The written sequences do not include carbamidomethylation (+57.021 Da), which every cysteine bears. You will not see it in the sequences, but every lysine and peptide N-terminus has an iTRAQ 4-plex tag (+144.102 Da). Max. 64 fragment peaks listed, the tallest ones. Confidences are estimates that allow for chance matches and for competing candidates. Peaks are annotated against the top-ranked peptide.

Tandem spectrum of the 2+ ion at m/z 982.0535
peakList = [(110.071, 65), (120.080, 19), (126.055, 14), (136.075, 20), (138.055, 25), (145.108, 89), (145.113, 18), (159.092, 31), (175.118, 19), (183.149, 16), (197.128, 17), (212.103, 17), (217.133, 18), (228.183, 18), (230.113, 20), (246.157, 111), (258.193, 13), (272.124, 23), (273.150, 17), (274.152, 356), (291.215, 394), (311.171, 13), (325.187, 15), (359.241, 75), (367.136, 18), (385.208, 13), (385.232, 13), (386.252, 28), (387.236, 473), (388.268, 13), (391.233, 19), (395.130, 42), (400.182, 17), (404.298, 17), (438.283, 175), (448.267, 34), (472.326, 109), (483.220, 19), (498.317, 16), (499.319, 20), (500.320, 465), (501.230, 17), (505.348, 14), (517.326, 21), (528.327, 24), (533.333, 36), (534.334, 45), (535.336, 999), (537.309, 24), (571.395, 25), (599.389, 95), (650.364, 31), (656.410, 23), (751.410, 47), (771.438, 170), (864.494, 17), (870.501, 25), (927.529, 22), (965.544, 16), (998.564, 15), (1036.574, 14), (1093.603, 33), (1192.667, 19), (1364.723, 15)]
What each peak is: y1 +K (291.215) | y2 +F (438.283) | y3 +P (535.336) | y4 +D (650.364) | y5 +T (751.410) | y6 +I (864.494) | y7 +T (965.544) | y8 +A (1036.574) | y9 +G (1093.603) | y10 +V (1192.667) | y12 +GD (1364.723) | b1 +E (274.152) | b2 +I (387.236) | b3 +L (500.320) | b4 +V (599.389) | b5 +G (656.410) | b6 +D (771.438) | b7 +V (870.501) | b8 +G (927.529) | b9 +A (998.564) | y3-18 (517.326) | a1 (246.157) | a2 (359.241) | a3 (472.326) | a4 (571.395) | int(GAT-18) (212.103) | int(GAT) (230.113) | int(VGD) (272.124) | int(LVGD) (385.208) | F immonium (120.080) | tag ion (145.108)
Candidate: EILVGDVGATITDPFK
Probability correct: 99%
Modified residues: only the fixed ones
Monoisotopic mass: 1962.0917 Da
Precursor error: +0.4 ppm
Intensity explained: 84%
Cleavages seen: 15 of 15
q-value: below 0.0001
Protein match: Destrin (Dstn, Q9R0P5)
Precursor neutral mass: 1962.092 Da
Order not shown by the fragments: none

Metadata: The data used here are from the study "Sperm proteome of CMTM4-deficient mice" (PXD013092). The sample was sourced from Mus musculus. Experimental condition: material: sperm; itraq mix: Cmtm4 knockout and wild type. Peptides were produced with trypsin as the protease. Measurements were performed with Q Exactive as the instrument.